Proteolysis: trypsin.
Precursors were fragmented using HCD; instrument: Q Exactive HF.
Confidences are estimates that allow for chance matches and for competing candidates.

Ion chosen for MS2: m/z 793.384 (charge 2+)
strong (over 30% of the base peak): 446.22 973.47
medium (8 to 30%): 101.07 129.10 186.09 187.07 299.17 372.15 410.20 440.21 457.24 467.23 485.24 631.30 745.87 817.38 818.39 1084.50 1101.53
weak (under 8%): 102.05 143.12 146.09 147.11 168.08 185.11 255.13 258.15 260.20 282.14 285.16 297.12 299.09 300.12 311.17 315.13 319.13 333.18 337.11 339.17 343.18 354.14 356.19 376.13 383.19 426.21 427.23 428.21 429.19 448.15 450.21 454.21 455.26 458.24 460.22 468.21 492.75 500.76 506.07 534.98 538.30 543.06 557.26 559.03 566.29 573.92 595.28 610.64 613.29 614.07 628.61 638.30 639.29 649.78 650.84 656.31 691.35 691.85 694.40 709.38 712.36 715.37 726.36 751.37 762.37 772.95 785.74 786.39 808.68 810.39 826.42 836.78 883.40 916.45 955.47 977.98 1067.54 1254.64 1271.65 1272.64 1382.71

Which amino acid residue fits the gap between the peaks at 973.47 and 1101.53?
Observed 128.06, residue mass 128.06, matched to glutamine (Q).

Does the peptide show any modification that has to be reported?
Yes. Reportable: oxidation on P12.

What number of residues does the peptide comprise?
Peptide length = 15 residues.

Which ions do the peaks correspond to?
147.11 is y1 +K, 333.18 is y3 +GE, 446.22 is y4 +P[+15.9949], 631.30 is y6 +GQ, 817.38 is y7 +W, 916.45 is y8 +V, 973.47 is y9 +G, 1101.53 is y10 +Q, 187.07 is b2 +GE, 315.13 is b3 +Q, 372.15 is b4 +G, 485.24 is b5 +L, 613.29 is b6 +Q, 955.47 is b9 +GVW, 129.10 is y1-H2O, 258.15 is y2-H2O, 428.21 is y4-H2O, 557.26 is y5-NH3, 450.21 is y8-NH3^2, 1084.50 is y10-NH3, 691.35 is y13-H2O^2, 297.12 is b3-H2O, 354.14 is b4-H2O, 467.23 is b5-H2O, 468.21 is b5-NH3, 595.28 is b6-H2O, 751.37 is b8-H2O, 457.24 is a5, 186.09 is int. QG, 285.16 is int. QGV, 299.17 is int. QGL, 300.12 is int. P[+15.9949]GE, 343.18 is int. GVW, 356.19 is int. GLQG, 427.23 is int. QGLQ, 101.07 is Q immonium, 102.05 is E immonium, 691.85 is y13-H2O^2 13C

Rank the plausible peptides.
GEQGLQGVWGQP[+15.9949]GEK (confidence 90%)

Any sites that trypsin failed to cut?
Zero.

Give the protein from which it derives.
Collagen alpha-1(IV) chain (Col4a1, P08120), residues 1126 to 1140.

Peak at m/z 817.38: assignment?
Assignment for m/z 817.38: y7, i.e. the last 7 residues (WGQPGEK), charge 1+.